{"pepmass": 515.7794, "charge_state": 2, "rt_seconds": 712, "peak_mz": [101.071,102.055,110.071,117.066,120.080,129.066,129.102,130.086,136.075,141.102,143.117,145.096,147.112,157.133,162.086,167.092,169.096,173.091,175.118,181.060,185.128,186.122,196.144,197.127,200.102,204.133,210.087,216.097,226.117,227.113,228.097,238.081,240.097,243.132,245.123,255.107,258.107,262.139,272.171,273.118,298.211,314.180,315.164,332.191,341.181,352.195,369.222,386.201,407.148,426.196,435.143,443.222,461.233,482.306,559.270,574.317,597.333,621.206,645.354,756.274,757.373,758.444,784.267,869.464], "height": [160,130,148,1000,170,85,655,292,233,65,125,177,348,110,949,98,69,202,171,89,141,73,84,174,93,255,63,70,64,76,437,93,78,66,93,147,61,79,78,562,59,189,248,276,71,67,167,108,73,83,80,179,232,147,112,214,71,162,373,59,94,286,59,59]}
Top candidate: (cam)-SQLAIEQGK
Estimated confidence: leaning
Close rivals: -
Measured neutral mass: 1029.544 Da
Labelled peaks:
m/z 117.07: a1
m/z 129.10: y1-H2O
m/z 273.12: b2
m/z 645.35: y6
m/z 147.11: y1
m/z 130.09: y1-NH3
m/z 758.44: y7
m/z 332.19: y3
m/z 204.13: y2
m/z 315.16: y3-NH3
m/z 461.23: y4
m/z 574.32: y5
m/z 314.18: y3-H2O
m/z 443.22: y4-H2O
m/z 101.07: imm. Q
m/z 255.11: b2-H2O
m/z 185.13: internal-LA
m/z 102.06: imm. E
m/z 157.13: internal-LA-CO
m/z 386.20: b3
m/z 245.12: a2
m/z 240.10: internal-EQ-H2O
m/z 186.12: y2-H2O
m/z 243.13: internal-IE
m/z 258.11: internal-EQ
m/z 298.21: internal-LAI
m/z 869.46: y8-NH3

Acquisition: Proteolytic enzyme: trypsin. The fragmentation method was HCD, and the measurements were made on Q Exactive HF.